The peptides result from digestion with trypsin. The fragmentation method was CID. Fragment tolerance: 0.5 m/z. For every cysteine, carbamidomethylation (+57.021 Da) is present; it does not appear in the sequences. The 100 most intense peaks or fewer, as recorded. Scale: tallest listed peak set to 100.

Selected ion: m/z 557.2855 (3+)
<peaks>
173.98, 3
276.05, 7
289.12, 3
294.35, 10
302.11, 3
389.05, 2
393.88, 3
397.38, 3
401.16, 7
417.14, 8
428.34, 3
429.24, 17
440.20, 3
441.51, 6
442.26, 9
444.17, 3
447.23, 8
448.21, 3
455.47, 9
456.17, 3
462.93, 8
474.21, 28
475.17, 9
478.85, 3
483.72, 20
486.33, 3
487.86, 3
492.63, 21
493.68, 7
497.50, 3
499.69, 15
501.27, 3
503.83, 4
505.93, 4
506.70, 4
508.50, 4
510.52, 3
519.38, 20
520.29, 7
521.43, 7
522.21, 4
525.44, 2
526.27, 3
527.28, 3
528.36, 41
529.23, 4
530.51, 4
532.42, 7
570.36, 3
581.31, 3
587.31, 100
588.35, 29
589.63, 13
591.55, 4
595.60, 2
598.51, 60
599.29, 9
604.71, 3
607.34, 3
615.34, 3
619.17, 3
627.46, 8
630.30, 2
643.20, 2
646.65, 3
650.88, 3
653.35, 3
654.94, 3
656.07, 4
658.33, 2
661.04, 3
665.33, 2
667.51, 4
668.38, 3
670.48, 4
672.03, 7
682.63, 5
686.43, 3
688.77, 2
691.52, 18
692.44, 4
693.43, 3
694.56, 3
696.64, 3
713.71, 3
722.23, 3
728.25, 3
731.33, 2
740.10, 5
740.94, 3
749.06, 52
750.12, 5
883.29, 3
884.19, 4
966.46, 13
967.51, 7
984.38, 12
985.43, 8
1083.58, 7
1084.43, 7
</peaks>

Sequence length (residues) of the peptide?
The peptide is 15 residues long.

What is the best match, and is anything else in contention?
(ac)-MDWGTLHTVIGGVNK
Reliability: 0.99
Runners-up: none

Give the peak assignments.
mz,ion
587.31,y6
598.51,y12²⁺
749.06,y14²⁺
588.35,y6+i
474.21,y5
492.63,b8²⁺
519.38,y10²⁺
483.72,b8-H2O²⁺
691.52,y13²⁺
499.69,y14³⁺
966.46,b8-H2O
984.38,b8
294.35,y6²⁺
442.26,b7²⁺
627.46,b11²⁺
417.14,y4
985.43,b8+i
967.51,b8-H2O+i
289.12,b2
883.29,b7
728.25,b6-H2O
173.98,b1
686.43,y7

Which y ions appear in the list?
y4, y5, y6, y7, y10, y12, y13 and y14.

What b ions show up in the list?
b1, b2, b7, b8 and b11.

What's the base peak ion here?
The ion y6 gives the peak at m/z 587.31; it corresponds to the last 6 residues (IGGVNK), charge 1+.

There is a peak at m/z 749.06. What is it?
Ion: y14²⁺. m/z: 749.06. Corresponds to the last 14 residues (DWGTLHTVIGGVNK), charge 2+.